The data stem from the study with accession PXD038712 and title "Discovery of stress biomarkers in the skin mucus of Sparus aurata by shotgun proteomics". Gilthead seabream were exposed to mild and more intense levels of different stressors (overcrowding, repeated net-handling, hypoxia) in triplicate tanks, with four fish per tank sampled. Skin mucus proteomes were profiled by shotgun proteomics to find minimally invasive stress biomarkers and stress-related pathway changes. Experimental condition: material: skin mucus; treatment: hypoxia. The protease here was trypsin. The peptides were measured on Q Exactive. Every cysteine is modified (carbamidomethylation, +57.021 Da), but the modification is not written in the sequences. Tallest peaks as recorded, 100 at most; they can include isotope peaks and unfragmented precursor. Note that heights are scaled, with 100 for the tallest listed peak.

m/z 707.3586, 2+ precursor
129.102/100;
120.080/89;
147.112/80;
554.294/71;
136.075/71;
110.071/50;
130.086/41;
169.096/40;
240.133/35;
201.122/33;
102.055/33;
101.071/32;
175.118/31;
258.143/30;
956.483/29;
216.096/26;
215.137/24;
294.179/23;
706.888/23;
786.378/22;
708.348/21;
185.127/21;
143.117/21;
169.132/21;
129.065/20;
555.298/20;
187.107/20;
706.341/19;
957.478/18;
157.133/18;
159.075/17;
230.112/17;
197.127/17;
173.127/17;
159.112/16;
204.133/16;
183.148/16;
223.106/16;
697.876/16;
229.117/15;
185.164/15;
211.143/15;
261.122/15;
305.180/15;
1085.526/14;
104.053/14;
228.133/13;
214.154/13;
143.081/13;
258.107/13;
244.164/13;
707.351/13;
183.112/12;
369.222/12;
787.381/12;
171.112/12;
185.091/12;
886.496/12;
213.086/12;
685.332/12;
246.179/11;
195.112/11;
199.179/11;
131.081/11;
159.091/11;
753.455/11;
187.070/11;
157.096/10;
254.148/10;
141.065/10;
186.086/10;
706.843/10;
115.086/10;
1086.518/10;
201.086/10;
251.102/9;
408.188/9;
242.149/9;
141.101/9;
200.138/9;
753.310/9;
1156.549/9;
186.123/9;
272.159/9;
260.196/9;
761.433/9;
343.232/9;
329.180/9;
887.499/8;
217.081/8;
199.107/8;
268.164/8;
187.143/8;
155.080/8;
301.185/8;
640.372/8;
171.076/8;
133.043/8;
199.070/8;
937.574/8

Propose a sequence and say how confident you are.
VSAAEGLTMPYFK
Reliability: confident
Could also be: none in contention

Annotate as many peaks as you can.
y1-H2O+ (129.102), imm F (120.080), y1+ (147.112), y4+ (554.294), imm Y (136.075), y1-NH3+ (130.086), b2-H2O+ (169.096), b3-H2O+ (240.133), imm E (102.055), b3+ (258.143), y8+ (956.483), y2+ (294.179), y6+ (786.378), y4+ 13C (555.298), b2+ (187.107), y8+ 13C (957.478), internal SAA (230.112), a2+ (159.112), y9+ (1085.526), imm M (104.053), internal AEG (258.107), precursor++ (707.351), y6+ 13C (787.381), y5+ (685.332), internal GLT-H2O (254.148), internal PYF (408.188), internal GLT (272.159), b4+ (329.180), a4+ (301.185)

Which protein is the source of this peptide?
mitogen-activated protein kinase (MAPK12, A0A671TJN3), residues 329 to 341.

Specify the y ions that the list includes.
y1, y2, y4, y5, y6, y8 and y9.

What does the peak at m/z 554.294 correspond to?
The m/z 554.294 peak is y4+, meaning the last 4 residues (PYFK), charge 1+.

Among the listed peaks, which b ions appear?
b2, b3 and b4.